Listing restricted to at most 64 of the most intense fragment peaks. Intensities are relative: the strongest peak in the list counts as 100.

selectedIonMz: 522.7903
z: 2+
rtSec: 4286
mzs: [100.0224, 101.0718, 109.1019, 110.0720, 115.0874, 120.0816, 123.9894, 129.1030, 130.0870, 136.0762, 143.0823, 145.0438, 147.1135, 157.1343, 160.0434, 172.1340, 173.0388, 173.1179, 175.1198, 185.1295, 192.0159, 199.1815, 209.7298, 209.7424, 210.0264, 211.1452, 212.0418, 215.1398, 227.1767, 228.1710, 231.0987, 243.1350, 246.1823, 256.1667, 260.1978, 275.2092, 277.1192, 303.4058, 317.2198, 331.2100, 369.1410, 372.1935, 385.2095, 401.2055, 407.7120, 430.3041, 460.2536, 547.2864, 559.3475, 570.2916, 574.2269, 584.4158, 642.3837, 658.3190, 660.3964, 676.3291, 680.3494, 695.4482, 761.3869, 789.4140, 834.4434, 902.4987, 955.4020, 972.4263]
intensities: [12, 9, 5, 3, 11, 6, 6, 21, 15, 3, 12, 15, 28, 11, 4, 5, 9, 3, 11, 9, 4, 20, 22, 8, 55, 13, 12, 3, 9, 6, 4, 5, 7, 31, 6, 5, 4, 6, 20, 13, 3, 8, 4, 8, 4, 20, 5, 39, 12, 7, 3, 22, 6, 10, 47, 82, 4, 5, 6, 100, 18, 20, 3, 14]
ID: AAILESEGVR (0.99)
Theoretical neutral mass: 1043.5611 Da | Error: +4.7 ppm | Organism: Drosophila melanogaster | Residues whose order the peaks leave open: G8-V9
Assigned peaks:
mz,ion
115.0874,a2
143.0823,b2
175.1198,y1
228.1710,a3
256.1667,b3
331.2100,y3
460.2536,y4
547.2864,y5
658.3190,y6-H2O
676.3291,y6
789.4140,y7
902.4987,y8

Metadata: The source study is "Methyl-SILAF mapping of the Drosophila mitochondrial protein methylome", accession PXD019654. In terms of species, the sample is from Drosophila melanogaster. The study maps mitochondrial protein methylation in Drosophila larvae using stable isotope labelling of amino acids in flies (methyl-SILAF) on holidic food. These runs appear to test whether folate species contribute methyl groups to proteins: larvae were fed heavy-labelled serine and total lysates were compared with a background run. Proteins were digested with trypsin. Method used for fragmentation: HCD.